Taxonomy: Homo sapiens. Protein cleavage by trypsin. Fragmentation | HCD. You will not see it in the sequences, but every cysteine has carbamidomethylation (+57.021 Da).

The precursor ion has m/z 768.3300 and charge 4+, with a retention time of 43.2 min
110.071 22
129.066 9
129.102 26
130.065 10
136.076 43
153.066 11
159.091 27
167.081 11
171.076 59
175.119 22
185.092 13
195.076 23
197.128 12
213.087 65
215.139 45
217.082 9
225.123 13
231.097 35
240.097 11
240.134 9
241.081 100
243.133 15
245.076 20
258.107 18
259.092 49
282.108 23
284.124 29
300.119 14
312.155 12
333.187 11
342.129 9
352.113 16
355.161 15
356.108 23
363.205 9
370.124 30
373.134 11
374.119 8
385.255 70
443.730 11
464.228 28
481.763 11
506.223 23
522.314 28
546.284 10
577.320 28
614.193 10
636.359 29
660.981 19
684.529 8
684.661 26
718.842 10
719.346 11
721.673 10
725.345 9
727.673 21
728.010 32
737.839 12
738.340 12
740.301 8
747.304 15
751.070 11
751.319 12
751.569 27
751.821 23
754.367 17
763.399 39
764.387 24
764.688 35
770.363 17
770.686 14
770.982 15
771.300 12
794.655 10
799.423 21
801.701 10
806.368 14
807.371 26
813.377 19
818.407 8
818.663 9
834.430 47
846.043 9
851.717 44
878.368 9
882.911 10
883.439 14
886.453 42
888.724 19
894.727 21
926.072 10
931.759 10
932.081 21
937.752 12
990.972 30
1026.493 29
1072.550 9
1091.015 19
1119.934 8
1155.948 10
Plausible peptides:
#1 EEEEDEQEASEEKASEEEKAWLMASR picked at isotope +1: 80%
#2 EEEEDEQ(deam)EASEEKASEEEKAWLMASR: 10%
The extra dalton could be deamidation or an isotope peak.
Source protein: Protein Z-dependent protease inhibitor (SERPINA10, Q9UK55)
Peak annotations (first sequence): imm W at 159.091; y(1) at 175.119; a(2) at 231.097; b(2)-H2O at 241.081; b(2) at 259.092; y(3) at 333.187; internal-EED-H2O at 356.108; b(3)-H2O at 370.124; internal-DEQ at 373.134; internal-EED at 374.119; y(4) at 464.228; y(8)(2+) at 481.763; y(9)(2+) at 546.284; y(5) at 577.320; b(5)-H2O at 614.193; y(17)(3+) at 660.981; y(18)(3+) at 684.661; y(12)(2+) at 718.842; y(12)(2+) 13C at 719.346; y(19)(3+) at 727.673; y(19)(3+) 13C at 728.010; y(13)(2+) at 754.367; y(6) at 763.399; y(20)(3+) at 770.363; y(21)(3+) at 813.377; y(14)(2+) at 818.407; y(7) at 834.430; y(22)(3+) at 851.717; y(23)(3+) at 894.727; y(24)(3+) at 937.752; y(17)(2+) at 990.972; y(18)(2+) at 1026.493; y(19)(2+) at 1091.015